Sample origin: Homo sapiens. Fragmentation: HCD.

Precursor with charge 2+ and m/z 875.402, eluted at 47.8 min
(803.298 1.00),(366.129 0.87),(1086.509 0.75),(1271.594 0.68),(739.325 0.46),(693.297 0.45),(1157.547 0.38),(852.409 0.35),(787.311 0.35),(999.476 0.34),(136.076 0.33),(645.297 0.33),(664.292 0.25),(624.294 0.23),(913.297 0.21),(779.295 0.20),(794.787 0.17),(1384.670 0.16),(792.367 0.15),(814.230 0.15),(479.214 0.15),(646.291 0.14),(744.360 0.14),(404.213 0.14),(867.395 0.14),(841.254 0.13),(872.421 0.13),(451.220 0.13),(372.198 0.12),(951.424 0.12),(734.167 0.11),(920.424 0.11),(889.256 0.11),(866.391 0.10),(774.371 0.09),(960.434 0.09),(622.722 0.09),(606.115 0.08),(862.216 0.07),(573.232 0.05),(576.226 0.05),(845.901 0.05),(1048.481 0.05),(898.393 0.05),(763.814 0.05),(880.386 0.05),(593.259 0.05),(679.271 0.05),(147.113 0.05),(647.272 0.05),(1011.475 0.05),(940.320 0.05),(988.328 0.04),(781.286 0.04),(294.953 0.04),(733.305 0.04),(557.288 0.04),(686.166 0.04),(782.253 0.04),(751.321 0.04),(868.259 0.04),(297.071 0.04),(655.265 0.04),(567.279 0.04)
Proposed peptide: SDYINASFIN[Deamidated]GYQEK
Match probability: 99%
Monoisotopic mass: 1748.7893 Da | Bonds covered: 12 of 14 | From protein: Receptor-type tyrosine-protein phosphatase alpha (PTPRA, P18433) | Residues: 293-307 | Observed mass: 1748.789 Da
Labelled peaks:
(803.298 1.00) n/a,(366.129 0.87) b3,(1086.509 0.75) y9,(1271.594 0.68) y11,(739.325 0.46) y6,(693.297 0.45) n/a,(1157.547 0.38) y10,(852.409 0.35) y7,(787.311 0.35) n/a,(999.476 0.34) y8,(136.076 0.33) Imm-Y,(645.297 0.33) n/a,(664.292 0.25) b6,(624.294 0.23) y5,(913.297 0.21) n/a,(779.295 0.20) n/a,(794.787 0.17) n/a,(1384.670 0.16) y12,(792.367 0.15) n/a,(814.230 0.15) n/a,(479.214 0.15) b4,(646.291 0.14) n/a,(744.360 0.14) n/a,(404.213 0.14) y3,(867.395 0.14) n/a,(841.254 0.13) n/a,(872.421 0.13) n/a,(451.220 0.13) a4,(372.198 0.12) n/a,(951.424 0.12) n/a,(734.167 0.11) n/a,(920.424 0.11) n/a,(889.256 0.11) n/a,(866.391 0.10) p-H2O^2,(774.371 0.09) y13^2,(960.434 0.09) n/a,(622.722 0.09) n/a,(606.115 0.08) n/a,(862.216 0.07) n/a,(573.232 0.05) n/a,(576.226 0.05) b5-NH3,(845.901 0.05) n/a,(1048.481 0.05) n/a,(898.393 0.05) b8,(763.814 0.05) n/a,(880.386 0.05) b8-H2O,(593.259 0.05) b5,(679.271 0.05) n/a,(147.113 0.05) y1,(647.272 0.05) b6-NH3,(1011.475 0.05) b9,(940.320 0.05) n/a,(988.328 0.04) n/a,(781.286 0.04) n/a,(294.953 0.04) n/a,(733.305 0.04) n/a,(557.288 0.04) n/a,(686.166 0.04) n/a,(782.253 0.04) n/a,(751.321 0.04) b7,(868.259 0.04) n/a,(297.071 0.04) n/a,(655.265 0.04) n/a,(567.279 0.04) y4